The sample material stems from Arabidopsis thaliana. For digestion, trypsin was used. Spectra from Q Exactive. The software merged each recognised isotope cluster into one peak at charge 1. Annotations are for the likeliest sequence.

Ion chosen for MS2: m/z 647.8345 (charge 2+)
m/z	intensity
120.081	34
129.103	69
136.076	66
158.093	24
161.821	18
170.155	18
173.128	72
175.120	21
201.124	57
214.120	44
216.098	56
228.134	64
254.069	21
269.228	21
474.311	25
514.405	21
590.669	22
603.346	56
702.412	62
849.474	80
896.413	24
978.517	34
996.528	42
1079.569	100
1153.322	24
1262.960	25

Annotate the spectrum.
{"imm. F": 120.081, "y_1-17": 158.093, "int. LS-28": 173.128, "y_1": 175.120, "int. LS": 201.124, "b_2": 216.098, "y_4": 474.311, "y_5": 603.346, "y_6": 702.412, "y_7": 849.474, "y_8": 978.517, "y_9": 1079.569}

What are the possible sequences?
TNTEFVEVLSR
Match confidence: 0.99

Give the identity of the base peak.
The peak at m/z 1079.569 comes from y_9, that is, the last 9 residues (TEFVEVLSR), charge 1+.

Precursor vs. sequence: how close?
Computed m/z 647.8355, giving -1.6 ppm error.

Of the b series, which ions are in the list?
b2.